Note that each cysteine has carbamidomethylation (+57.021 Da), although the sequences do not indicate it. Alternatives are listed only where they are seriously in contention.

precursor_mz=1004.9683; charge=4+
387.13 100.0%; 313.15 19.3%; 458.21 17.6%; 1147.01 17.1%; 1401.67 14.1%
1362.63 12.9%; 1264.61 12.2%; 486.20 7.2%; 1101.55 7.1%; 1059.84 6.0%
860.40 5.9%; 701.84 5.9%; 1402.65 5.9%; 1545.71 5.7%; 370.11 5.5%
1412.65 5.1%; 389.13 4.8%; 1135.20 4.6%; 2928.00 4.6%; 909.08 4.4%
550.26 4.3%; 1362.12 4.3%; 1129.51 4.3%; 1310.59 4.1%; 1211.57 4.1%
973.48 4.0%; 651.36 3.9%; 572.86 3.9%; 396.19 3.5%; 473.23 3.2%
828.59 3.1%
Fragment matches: int. PQS at 313.15, y6 at 860.40, y7 at 973.48, y27^3 at 1059.84, y8 at 1101.55, y18^2 at 1147.01, y9 at 1264.61, y21-NH3^2 at 1310.59, y22^2 at 1362.63, y10 at 1401.67, y26^2 at 1545.71
Likeliest peptide: QQMVQPQSPVAVSQ[Deamidated]SKPGCYDNGKHYQINQQWER (prob. 15%) / QQMVQPQSPVAVSQSKPGCYDN[Deamidated]GKHYQINQQWER (prob. 15%) / Q[Deamidated]QMVQPQSPVAVSQSKPGCYDNGKHYQINQQWER (prob. 15%) / QQMVQPQSPVAVSQSKPGCYDNGKHYQINQQWER with an M+1 precursor (prob. 10%)
Precursor neutral mass: 4015.844 Da

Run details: Sampled organism(s): Homo sapiens. Recorded for this sample: strain: primary adipose-derived stem cells; medium: StemPro E8 serum- and albumin-free medium; time: 24 h preconditioning; method: nanoUPLC C18 reversed phase, Q Exactive Plus, positive mode, label-free. How were the ions fragmented? By HCD.